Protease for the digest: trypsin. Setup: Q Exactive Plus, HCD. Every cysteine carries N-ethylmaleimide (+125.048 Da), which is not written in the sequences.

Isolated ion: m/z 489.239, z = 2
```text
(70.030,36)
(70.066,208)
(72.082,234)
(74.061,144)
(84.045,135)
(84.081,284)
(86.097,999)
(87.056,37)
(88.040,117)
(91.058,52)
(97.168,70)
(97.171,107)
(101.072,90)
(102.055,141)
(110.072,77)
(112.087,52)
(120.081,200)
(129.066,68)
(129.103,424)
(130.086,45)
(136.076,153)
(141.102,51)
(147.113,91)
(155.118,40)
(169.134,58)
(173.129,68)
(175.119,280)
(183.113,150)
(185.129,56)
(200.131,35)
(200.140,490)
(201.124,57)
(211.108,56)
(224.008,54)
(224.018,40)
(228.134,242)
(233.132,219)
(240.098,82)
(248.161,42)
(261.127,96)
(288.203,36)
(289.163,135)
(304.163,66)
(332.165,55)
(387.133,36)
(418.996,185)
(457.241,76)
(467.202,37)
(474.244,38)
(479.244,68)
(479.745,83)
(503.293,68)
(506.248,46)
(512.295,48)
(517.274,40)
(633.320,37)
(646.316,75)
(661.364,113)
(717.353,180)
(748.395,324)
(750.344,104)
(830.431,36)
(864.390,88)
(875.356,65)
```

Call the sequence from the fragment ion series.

Given a precursor m/z of 489.239 and a charge of 2+, the neutral mass equals 976.463 Da.

The y series goes from the C-terminus, and its starting value is water plus a proton (19.018):
y1 175.119: +156.101 = R
y2 289.163: +114.044 = N
y4 517.274: +228.111 = perhaps D + L/I, or E + V, or M + P (order unknown)
y5 646.316: +129.042 = E
y6 717.353: +71.037 = A
y7 830.431: +113.078 = L/I
From the last y ion to the intact peptide (MH+): 147.04 = M(+15.99)

With a proton (1.007) as the starting point, the b ladder from the N-terminus reads:
b2 261.127: +260.120 = perhaps L/I + M(+15.99), or P + Y (order unknown)
b3 332.165: +71.038 = A

Together the steps give M[+15.9949]LAE<228.111>NR, with each open stretch written as its mass. Each L may be isoleucine.

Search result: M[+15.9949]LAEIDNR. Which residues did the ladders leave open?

- ID: calculated 228.111, observed 228.111
The whole peptide comes to 976.465 Da, against 976.463 measured.

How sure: 0.99
Peak identities: 84.045 (immonium E-H2O), 86.097 (immonium L/I), 87.056 (immonium N), 88.040 (immonium D), 102.055 (immonium E), 112.087 (immonium R-NH3), 175.119 (y1+), 233.132 (a2+), 261.127 (b2+), 289.163 (y2+), 332.165 (b3+), 457.241 (p-CH4SO++), 517.274 (y4+), 646.316 (y5+), 717.353 (y6+), 830.431 (y7+)